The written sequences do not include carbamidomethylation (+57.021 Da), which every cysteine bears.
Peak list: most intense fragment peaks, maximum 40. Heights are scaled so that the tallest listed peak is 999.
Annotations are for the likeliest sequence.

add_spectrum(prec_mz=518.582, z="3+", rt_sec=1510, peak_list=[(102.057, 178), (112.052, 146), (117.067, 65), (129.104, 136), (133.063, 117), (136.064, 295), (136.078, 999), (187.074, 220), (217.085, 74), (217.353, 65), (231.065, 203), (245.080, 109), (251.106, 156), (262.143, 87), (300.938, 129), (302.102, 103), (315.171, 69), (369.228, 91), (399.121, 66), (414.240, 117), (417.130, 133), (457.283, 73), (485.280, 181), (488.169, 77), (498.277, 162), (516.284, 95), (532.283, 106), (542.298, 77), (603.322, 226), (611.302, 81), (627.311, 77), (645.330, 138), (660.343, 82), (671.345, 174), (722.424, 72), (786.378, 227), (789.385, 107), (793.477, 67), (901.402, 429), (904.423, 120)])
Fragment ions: 117.067 a2+, 262.143 y2+, 611.302 y10++
Peptide: SGSTIETTM(+15.99)RPDDK
Certainty: 0.60
Other candidates: another sequence or form, probability 0.40

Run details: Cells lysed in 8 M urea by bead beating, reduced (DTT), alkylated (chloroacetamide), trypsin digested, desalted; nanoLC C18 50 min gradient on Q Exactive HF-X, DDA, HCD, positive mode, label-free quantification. Recorded for this sample: material: bacterial cells; medium: meat simulation medium; time: exponential growth phase. Digestion: trypsin. Acquired on Q Exactive HF-X with HCD.